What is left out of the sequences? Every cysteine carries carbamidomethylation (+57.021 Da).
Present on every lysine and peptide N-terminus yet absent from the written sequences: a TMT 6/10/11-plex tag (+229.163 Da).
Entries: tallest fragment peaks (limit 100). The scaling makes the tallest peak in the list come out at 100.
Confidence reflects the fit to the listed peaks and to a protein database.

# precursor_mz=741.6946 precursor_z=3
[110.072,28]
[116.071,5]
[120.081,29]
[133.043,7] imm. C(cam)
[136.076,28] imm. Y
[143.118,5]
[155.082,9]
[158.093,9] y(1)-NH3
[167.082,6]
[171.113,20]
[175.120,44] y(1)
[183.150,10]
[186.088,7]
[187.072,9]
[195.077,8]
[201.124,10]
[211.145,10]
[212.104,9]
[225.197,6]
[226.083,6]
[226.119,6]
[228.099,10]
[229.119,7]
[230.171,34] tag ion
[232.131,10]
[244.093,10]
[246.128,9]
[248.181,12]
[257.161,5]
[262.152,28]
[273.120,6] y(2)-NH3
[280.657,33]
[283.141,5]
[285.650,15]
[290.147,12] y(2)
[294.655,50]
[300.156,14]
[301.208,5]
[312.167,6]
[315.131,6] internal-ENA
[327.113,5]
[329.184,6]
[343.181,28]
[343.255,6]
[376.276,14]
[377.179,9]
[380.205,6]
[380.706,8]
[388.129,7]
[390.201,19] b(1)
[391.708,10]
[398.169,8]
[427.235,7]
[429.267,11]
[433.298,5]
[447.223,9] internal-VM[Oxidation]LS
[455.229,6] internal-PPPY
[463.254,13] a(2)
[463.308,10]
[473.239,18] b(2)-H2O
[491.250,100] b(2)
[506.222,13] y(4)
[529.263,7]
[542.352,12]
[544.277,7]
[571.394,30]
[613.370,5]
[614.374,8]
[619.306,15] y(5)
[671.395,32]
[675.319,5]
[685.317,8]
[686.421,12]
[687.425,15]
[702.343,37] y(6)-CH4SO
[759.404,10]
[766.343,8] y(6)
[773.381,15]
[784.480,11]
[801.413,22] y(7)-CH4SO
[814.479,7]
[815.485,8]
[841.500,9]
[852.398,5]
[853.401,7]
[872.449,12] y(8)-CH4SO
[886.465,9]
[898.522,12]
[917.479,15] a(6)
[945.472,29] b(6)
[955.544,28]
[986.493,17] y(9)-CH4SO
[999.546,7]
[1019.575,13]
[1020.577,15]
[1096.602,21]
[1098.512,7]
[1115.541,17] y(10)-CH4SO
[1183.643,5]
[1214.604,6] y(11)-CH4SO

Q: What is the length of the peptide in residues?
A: 17 residues long.

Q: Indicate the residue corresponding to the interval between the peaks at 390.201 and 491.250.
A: The gap is 101.049, which matches threonine (T), residue mass 101.048.

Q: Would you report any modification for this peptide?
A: Yes. On the peptide: oxidation on M12 and deamidation on N16.

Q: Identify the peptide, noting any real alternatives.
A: CTPPPYVENAVM[Oxidation]LSEN[Deamidated]R
Assignment confidence: secure

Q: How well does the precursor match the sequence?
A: The computed m/z is 741.6923; the error is therefore +3.1 ppm.

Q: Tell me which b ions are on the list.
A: b1, b2 and b6.

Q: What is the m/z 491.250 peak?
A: What appears at m/z 491.250 is b(2), namely the first 2 residues (CT), charge 1+.

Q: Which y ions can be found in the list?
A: y1, y2, y4, y5 and y6.